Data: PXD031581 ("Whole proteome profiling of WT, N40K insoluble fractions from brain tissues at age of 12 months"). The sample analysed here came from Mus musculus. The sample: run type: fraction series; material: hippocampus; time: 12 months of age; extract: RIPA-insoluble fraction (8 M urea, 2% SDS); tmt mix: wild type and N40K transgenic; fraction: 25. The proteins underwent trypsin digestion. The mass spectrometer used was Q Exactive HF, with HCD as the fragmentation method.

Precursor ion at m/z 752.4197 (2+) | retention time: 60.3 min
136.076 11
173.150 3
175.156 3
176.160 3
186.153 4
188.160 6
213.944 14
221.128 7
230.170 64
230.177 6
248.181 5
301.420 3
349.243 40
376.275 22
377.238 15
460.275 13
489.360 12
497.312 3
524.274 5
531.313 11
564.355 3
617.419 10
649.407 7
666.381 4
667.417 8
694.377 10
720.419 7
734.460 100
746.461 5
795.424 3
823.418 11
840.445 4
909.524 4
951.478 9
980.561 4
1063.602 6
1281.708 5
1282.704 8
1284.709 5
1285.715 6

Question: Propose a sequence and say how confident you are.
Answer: [+229.1629]-FM[+15.9949]AYEQIK[+229.1629]
Conf.: 99%

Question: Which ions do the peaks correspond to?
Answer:
136.076 imm(Y)
230.170 cleaved tag
349.243 a1
376.275 y1
377.238 b1
460.275 b2-CH4SO
489.360 y2
524.274 b2
531.313 b3-CH4SO
617.419 y3
694.377 b4-CH4SO
720.419 prec-CH4SO++
746.461 y4
823.418 b5-CH4SO
909.524 y5
951.478 b6-CH4SO
980.561 y6
1063.602 y7-CH4SO

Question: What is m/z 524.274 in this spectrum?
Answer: The ion b2 gives the peak at m/z 524.274; it corresponds to the first 2 residues (FM), charge 1+.

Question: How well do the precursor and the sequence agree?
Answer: The theoretical value, m/z 752.4177, yields a relative error of +2.6 ppm.